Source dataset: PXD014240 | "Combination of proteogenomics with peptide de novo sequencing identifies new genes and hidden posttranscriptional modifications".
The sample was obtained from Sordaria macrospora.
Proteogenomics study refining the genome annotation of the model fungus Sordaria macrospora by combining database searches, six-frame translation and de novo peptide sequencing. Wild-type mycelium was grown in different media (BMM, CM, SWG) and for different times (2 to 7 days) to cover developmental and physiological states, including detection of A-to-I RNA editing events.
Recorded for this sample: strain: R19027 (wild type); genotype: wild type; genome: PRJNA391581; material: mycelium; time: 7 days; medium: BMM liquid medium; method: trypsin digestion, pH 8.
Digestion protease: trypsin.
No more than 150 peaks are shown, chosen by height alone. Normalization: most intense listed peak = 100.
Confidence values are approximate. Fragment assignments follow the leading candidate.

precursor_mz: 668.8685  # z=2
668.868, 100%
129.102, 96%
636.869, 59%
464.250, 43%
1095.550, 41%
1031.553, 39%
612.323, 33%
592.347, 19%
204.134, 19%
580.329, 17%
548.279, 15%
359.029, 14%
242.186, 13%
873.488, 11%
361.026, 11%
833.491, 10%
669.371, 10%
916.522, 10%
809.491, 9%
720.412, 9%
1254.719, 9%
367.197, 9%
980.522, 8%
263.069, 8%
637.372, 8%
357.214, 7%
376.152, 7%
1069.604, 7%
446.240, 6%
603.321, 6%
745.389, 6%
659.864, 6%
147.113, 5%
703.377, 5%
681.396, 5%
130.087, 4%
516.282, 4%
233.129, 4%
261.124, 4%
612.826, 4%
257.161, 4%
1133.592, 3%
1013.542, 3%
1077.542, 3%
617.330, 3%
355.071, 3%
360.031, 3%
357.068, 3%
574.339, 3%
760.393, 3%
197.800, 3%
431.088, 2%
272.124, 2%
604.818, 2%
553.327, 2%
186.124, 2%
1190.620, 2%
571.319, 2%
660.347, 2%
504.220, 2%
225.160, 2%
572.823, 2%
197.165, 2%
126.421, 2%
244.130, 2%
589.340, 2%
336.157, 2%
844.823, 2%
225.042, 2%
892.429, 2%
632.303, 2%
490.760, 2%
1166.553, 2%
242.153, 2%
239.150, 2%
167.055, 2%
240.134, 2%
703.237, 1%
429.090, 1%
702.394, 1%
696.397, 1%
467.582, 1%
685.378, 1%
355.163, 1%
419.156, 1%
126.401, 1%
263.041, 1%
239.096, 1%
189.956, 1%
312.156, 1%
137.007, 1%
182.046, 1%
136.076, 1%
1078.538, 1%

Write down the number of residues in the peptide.
Peptide length = 11 residues.

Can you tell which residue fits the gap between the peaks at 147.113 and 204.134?
The distance between the peaks is 57.021, which fits the residue mass of glycine (G), 57.021.

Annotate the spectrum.
668.868 parent^2, 129.102 y1-H2O, 636.869 parent-CH4SO^2, 464.250 y4, 1095.550 y9, 1031.553 y9-CH4SO, 612.323 y10^2, 592.347 y5, 204.134 y2, 580.329 y10-CH4SO^2, 548.279 y9^2, 242.186 b2, 873.488 b7, 833.491 y7, 669.371 parent^2 isotope, 916.522 y8-CH4SO, 809.491 b7-CH4SO, 720.412 y6, 367.197 y3, 980.522 y8, 263.069 int(DM(ox)), 637.372 parent-CH4SO^2 isotope, 357.214 b3, 376.152 int(DM(ox)L), 1069.604 b9-CH4SO, 446.240 y4-H2O, 603.321 y10-H2O^2, 745.389 b6, 659.864 parent-H2O^2, 147.113 y1, 703.377 y6-NH3, 681.396 b6-CH4SO, 130.087 y1-NH3, 516.282 y9-CH4SO^2, 233.129 int(PY-CO), 261.124 int(PY), 612.826 y10^2 isotope, 257.161 int(QK), 1133.592 b9, 1077.542 y9-H2O, 617.330 b5, 186.124 y2-H2O, 1190.620 b10, 660.347 parent-NH3^2, 225.160 b2-NH3, 244.130 int(KD), 589.340 a5, 490.760 y8^2, 136.076 immonium Y, 1078.538 y9-H2O isotope

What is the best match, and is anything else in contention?
IKDM(ox)LQKPYGK
Estimated confidence: almost certain, 99%
Runners-up: none found

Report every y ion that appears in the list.
y1, y2, y3, y4, y5, y6, y7, y8, y9 and y10.

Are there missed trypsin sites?
No cut occurred after K2, so the count is 1.

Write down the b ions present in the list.
b2, b3, b5, b6, b7, b9 and b10.